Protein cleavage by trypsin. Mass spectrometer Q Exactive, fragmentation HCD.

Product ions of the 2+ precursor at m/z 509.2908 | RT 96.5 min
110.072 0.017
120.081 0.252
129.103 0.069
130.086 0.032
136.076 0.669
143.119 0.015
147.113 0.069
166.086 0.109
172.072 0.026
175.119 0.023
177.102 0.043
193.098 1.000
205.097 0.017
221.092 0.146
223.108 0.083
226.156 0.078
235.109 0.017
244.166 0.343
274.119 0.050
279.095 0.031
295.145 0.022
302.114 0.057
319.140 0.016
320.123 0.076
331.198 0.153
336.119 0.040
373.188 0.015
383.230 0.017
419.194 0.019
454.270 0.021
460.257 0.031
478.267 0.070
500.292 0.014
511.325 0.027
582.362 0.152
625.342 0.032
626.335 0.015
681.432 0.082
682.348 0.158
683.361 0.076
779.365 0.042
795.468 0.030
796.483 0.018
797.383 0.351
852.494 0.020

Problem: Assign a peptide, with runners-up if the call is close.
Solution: {"KPTIAAVNGF": "firm"}

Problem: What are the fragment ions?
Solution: 166.086 = y1; 223.108 = y2; 226.156 = b2; 511.325 = b5; 582.362 = b6; 681.432 = b7; 795.468 = b8; 852.494 = b9; 205.097 = y2-H2O; 319.140 = y3-H2O; 320.123 = y3-NH3; 419.194 = y4-NH3; 383.230 = internal-PTIA; 454.270 = internal-PTIAA; 120.081 = imm F

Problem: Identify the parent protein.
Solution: Enoyl-CoA hydratase, mitochondrial (ECHS1, A0A8V0ZRA3, Gallus gallus), residues 116 to 125.

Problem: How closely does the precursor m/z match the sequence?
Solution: The calculated m/z is 509.2900, so the error is +1.5 ppm.

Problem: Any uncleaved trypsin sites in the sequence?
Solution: No, none.